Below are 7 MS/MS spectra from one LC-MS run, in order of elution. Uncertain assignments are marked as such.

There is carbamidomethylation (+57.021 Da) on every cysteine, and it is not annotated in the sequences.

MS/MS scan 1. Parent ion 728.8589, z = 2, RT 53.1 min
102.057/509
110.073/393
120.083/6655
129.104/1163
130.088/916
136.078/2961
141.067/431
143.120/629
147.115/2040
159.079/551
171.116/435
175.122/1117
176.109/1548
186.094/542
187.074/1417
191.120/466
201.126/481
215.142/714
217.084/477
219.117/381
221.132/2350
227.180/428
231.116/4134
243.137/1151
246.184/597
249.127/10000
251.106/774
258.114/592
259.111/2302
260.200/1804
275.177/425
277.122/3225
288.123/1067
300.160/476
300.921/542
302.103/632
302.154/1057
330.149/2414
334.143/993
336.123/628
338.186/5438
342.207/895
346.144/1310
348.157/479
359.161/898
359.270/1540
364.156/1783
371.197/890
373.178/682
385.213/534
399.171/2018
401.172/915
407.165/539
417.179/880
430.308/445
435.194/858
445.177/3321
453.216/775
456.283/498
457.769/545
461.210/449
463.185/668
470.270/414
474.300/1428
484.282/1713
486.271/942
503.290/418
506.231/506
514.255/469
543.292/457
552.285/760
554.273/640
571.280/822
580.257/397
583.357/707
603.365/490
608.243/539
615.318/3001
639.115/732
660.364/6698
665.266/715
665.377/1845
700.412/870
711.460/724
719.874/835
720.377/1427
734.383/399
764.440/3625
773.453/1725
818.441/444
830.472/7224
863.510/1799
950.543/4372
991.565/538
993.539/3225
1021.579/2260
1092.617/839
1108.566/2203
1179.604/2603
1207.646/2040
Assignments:
- 102.057: a1
- 120.083: immonium F
- 129.104: y1-H2O
- 130.088: y1-NH3
- 136.078: immonium Y
- 143.120: internal GI-CO
- 147.115: y1
- 159.079: internal AD-CO
- 171.116: internal GI
- 187.074: internal AD
- 191.120: internal FA-CO
- 219.117: internal FA
- 249.127: a2
- 259.111: b2-H2O
- 260.200: y2
- 277.122: b2
- 300.160: internal IGE
- 302.103: internal GED
- 330.149: b3-H2O
- 334.143: internal FAD
- 336.123: internal DYG
- 348.157: b3
- 359.270: y3
- 401.172: internal GEDV
- 435.194: a4
- 445.177: b4-H2O
- 456.283: y4-H2O
- 463.185: b4
- 474.300: y4
- 608.243: b5-H2O
- 660.364: y6
- 665.266: b6-H2O
- 773.453: y7
- 830.472: y8
- 993.539: y9
- 1108.566: y10
- 1179.604: y11
Best candidate: EFADYGIGEDVLK picked at isotope +1
Estimated probability: 90%
Mods: none
Calculated mass: 1454.6929 Da
Matched intensity: 51%
From protein: ATP-dependent RNA helicase DbpA (dbpA, A0AAW9K190)

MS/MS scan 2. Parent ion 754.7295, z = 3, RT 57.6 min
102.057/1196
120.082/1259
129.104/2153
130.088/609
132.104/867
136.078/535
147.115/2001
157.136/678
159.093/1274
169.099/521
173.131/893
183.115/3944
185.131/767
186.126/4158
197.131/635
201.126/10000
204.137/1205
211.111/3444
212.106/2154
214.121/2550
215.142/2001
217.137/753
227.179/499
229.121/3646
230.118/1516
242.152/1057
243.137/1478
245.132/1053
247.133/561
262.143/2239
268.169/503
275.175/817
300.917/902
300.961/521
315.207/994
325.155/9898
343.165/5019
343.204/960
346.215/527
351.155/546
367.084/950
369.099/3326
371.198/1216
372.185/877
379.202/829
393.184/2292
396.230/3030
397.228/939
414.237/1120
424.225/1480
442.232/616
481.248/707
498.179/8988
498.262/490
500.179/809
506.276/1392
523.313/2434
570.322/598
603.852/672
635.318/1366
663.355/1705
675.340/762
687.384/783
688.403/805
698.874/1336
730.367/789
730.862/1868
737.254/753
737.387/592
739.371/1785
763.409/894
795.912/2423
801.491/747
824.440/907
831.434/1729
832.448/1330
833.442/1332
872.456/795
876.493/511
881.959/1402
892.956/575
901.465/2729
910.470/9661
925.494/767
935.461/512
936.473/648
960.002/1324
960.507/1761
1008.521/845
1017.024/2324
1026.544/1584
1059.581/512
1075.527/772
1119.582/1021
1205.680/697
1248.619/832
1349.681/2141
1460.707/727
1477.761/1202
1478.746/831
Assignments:
- 102.057: a1
- 129.104: y1-H2O
- 130.088: y1-NH3
- 147.115: y1
- 157.136: internal AI-CO
- 185.131: internal AI
- 186.126: internal VN-CO
- 201.126: a2
- 211.111: b2-H2O
- 212.106: internal QT-H2O
- 214.121: internal VN
- 215.142: internal EI-CO
- 229.121: b2
- 230.118: internal QT
- 242.152: internal IQ
- 243.137: internal EI
- 262.143: y2
- 325.155: b3-H2O
- 343.165: b3
- 393.184: y3
- 414.237: a4
- 424.225: b4-H2O
- 442.232: b4
- 481.248: b5-H2O
- 506.276: y4
- 635.318: y5
- 675.340: y11^2
- 730.367: y12-H2O^2
- 730.862: y12-NH3^2
- 739.371: y12^2
- 763.409: y6
- 795.912: y13^2
- 831.434: y14^2
- 876.493: y7
- 881.959: y15^2
- 901.465: y16-H2O^2
- 910.470: y16^2
- 960.002: y17^2
- 960.507: y17^2 iso1
- 1008.521: y18-NH3^2
- 1017.024: y18^2
- 1119.582: y9
- 1248.619: y10
- 1349.681: y11
- 1460.707: y12-NH3
Best candidate: EVNVGTAIQTENEIKEIMDK picked at isotope +1
Estimated probability: 99%
Mods: none
Calculated mass: 2260.1257 Da
Matched intensity: 61%
From protein: Anaerobic ribonucleoside-triphosphate reductase (nrdD, A0AAW9K2U6)

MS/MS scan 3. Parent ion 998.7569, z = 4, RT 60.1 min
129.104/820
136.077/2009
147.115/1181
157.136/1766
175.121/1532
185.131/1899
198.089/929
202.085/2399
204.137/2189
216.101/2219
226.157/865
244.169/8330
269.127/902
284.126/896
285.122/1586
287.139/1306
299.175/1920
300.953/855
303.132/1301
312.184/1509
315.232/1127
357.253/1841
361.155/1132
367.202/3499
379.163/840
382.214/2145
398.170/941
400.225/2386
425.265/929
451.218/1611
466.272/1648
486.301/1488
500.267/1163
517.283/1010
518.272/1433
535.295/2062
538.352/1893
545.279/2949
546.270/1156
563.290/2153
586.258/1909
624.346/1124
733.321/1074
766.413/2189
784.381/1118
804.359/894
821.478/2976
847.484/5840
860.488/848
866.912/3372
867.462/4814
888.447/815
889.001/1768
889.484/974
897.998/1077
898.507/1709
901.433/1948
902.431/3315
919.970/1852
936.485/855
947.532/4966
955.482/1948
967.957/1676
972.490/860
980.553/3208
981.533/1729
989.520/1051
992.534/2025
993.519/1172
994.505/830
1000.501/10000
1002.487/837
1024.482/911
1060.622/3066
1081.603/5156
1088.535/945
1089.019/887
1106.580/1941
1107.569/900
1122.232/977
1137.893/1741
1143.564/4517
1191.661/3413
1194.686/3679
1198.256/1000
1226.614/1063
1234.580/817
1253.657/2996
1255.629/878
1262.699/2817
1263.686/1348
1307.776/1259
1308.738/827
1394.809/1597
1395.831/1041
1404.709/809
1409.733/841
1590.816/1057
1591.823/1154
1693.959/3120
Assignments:
- 136.077: immonium Y
- 157.136: a2
- 175.121: y1
- 185.131: b2
- 269.127: internal GNP
- 284.126: internal DAP
- 287.139: internal ANT
- 299.175: b3
- 312.184: y2
- 361.155: internal NTY-H2O
- 379.163: internal NTY
- 382.214: b4-H2O
- 398.170: internal PNAD
- 400.225: b4
- 425.265: y3
- 535.295: a5
- 538.352: y4
- 545.279: b5-H2O
- 546.270: b5-NH3
- 563.290: b5
- 624.346: internal PNADLI
- 821.478: y7
- 919.970: y16^2
- 955.482: y17^2
- 992.534: y9
- 1106.580: y10
- 1143.564: y31^3
- 1253.657: y11
Best candidate: LANTYPNADLILSHWGTVDAPQM[Oxidation]NVFNGNPADLLHR picked at isotope +1
Estimated probability: 60%
Runners-up: LANTYPN[Deamidated]ADLILSHWGTVDAPQM[Oxidation]NVFNGNPADLLHR, 25%
Either deamidation, or the instrument picked a heavier isotope.
From protein: MBL fold metallo-hydrolase (RAK27_00565, A0AAW9JRE9)

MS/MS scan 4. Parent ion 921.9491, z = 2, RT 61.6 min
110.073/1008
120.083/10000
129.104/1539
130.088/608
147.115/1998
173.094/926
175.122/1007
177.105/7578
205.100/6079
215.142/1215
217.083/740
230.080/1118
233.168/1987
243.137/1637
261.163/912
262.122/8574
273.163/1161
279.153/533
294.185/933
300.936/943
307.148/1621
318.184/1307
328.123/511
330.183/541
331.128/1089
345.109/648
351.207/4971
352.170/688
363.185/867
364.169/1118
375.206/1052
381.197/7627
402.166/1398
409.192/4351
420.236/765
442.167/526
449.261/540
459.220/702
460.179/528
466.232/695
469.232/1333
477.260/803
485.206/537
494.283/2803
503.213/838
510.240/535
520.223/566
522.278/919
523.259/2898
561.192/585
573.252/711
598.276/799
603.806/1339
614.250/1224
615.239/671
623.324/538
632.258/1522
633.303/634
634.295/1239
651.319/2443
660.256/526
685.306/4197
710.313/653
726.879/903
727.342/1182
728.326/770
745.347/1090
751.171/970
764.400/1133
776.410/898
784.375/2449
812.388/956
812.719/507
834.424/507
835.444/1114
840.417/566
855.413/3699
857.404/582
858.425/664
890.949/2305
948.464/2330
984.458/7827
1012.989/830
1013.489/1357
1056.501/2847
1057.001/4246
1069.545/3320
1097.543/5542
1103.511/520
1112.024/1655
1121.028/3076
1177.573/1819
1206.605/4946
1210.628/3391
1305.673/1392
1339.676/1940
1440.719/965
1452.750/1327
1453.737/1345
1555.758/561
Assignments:
- 173.094: b2
- 175.122: y1
- 331.128: internal TND
- 402.166: b4
- 469.232: y3
- 485.206: b5-H2O
- 503.213: b5
- 598.276: y4
- 614.250: b6-H2O
- 615.239: b6-NH3
- 632.258: b6
- 685.306: y5
- 727.342: b7-H2O
- 728.326: b7-NH3
- 745.347: b7
- 784.375: y6
- 840.417: b8-H2O
- 855.413: y7
- 858.425: b8
- 984.458: y8
- 1097.543: y9
- 1210.628: y10
- 1339.676: y11
- 1440.719: y12
- 1555.758: y13
Best candidate: ATNDTELIEAVSEYMR picked at isotope +1
Estimated probability: 99%
Mods: none
Calculated mass: 1840.8513 Da
Matched intensity: 25%
From protein: DNA-directed DNA polymerase (dnaX, A0AAW9KB33)

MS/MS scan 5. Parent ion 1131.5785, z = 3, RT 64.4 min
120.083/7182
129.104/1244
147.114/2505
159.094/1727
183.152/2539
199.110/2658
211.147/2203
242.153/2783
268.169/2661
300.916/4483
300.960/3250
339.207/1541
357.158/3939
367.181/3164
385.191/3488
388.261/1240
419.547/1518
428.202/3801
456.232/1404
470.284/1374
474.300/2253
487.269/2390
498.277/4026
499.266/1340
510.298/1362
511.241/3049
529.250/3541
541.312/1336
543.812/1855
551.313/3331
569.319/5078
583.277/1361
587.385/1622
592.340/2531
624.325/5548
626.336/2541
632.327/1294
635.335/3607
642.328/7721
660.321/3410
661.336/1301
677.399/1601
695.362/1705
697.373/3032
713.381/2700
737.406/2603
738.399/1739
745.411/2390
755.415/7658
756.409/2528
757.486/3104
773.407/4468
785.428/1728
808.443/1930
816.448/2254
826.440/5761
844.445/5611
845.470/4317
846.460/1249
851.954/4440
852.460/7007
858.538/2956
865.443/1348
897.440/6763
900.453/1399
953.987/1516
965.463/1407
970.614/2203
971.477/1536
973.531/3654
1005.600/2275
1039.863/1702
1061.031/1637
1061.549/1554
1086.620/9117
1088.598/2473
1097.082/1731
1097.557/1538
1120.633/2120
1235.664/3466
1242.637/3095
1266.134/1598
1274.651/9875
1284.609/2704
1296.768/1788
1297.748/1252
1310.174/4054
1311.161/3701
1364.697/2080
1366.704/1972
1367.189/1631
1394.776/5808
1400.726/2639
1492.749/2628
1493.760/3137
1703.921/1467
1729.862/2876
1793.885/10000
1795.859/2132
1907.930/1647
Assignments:
- 120.083: immonium F
- 129.104: y1-H2O
- 147.114: y1
- 159.094: immonium W
- 367.181: internal PTW-H2O
- 385.191: internal PTW
- 388.261: y3
- 428.202: internal APMQ
- 456.232: b5-H2O
- 498.277: internal PTWL
- 529.250: internal PMQAT
- 551.313: y4
- 569.319: internal PTWLA
- 632.327: a6
- 660.321: b6
- 745.411: a7
- 773.407: b7
- 785.428: y6
- 816.448: a8
- 826.440: b8-H2O
- 844.445: b8
- 865.443: y15-CH4SO^2
- 897.440: y15^2
- 900.453: y7
- 953.987: y16^2
- 971.477: y8
- 1061.031: y18^2
- 1266.134: y22-NH3^2
- 1274.651: y22^2
- 1310.174: y23^2
- 1366.704: y24^2
- 1493.760: b27-H2O^2
- 1793.885: y15
Best candidate: GAFPTWLAPMQATIIPVNM[Oxidation]DLHADYAYQLK picked at isotope +1
Estimated probability: 90%
Mods: oxidation on M19
Calculated mass: 3390.6781 Da
Matched intensity: 38%
From protein: Threonine--tRNA ligase (thrS, A0AAW9KAG6)

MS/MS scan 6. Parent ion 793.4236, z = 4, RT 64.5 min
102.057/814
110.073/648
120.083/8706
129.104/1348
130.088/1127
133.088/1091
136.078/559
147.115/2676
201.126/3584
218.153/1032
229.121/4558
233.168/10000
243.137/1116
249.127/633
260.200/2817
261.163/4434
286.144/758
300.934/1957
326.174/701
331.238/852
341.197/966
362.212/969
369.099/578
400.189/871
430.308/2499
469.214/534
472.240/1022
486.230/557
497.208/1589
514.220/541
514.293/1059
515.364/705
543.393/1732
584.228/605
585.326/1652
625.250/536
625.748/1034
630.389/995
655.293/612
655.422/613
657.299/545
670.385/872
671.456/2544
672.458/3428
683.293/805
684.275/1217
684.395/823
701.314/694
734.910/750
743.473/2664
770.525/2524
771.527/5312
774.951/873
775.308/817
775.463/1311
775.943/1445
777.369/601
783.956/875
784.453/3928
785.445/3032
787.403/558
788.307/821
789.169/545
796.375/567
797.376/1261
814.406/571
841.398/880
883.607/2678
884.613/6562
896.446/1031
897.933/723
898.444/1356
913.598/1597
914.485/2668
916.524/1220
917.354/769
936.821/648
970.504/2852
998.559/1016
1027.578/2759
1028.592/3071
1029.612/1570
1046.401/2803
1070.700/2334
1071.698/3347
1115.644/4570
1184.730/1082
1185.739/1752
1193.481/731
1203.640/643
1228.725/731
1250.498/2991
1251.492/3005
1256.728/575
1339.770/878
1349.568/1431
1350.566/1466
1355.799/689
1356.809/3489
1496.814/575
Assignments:
- 102.057: immonium E
- 110.073: immonium H
- 120.083: immonium F
- 129.104: y1-H2O
- 130.088: y1-NH3
- 147.115: y1
- 201.126: y2-NH3
- 218.153: y2
- 233.168: a2
- 261.163: b2
- 286.144: internal DGI
- 331.238: y3
- 362.212: b3
- 515.364: y5
- 630.389: y6
- 670.385: y13-NH3^2
- 743.473: y7
- 814.406: b15^2
- 898.444: b17-H2O^2
- 936.821: y27^3
- 970.504: y28^3
- 998.559: y19^2
- 1115.644: y11
- 1203.640: y23^2
- 1228.725: y12
- 1339.770: y13-NH3
Best candidate: LFTSESVSEGHPDKIADQISDGILDAILAK picked at isotope +1
Estimated probability: 90%
Mods: none
Calculated mass: 3168.6190 Da
Matched intensity: 32%

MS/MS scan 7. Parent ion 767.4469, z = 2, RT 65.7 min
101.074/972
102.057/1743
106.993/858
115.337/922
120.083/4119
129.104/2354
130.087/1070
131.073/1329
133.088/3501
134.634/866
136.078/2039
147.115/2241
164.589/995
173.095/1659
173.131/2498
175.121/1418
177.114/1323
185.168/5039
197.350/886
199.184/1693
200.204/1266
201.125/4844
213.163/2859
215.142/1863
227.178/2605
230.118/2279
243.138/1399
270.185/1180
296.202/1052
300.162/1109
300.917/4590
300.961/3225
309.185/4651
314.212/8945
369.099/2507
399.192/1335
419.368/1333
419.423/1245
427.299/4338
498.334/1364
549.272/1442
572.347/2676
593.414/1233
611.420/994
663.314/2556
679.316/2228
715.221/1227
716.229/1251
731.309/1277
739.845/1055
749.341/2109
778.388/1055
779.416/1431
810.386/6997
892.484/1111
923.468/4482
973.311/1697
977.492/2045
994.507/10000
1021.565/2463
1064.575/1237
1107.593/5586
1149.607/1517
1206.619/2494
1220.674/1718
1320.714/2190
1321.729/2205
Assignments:
- 102.057: immonium E
- 120.083: immonium F
- 173.131: a2
- 175.121: y1
- 201.125: b2
- 296.202: b3-H2O
- 314.212: b3
- 427.299: b4
- 549.272: y5
- 593.414: b6-H2O
- 611.420: b6
- 663.314: y6
- 810.386: y7
- 923.468: y8
- 977.492: y9-NH3
- 994.507: y9
- 1107.593: y10
- 1220.674: y11
Best candidate: SILLIALFNGETSR
Estimated probability: 99%
Mods: none
Calculated mass: 1532.8562 Da
Matched intensity: 42%
From protein: APC family permease (RAK27_02415, A0AAW9JLT1)
Termini: one end was not made by the enzyme

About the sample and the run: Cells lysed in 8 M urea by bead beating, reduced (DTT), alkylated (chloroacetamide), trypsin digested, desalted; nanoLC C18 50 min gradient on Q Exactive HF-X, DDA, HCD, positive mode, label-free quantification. Sample conditions: material: bacterial cells; medium: meat simulation medium; time: exponential growth phase. For digestion, trypsin was used. Instrument = Q Exactive HF-X; fragmentation = HCD.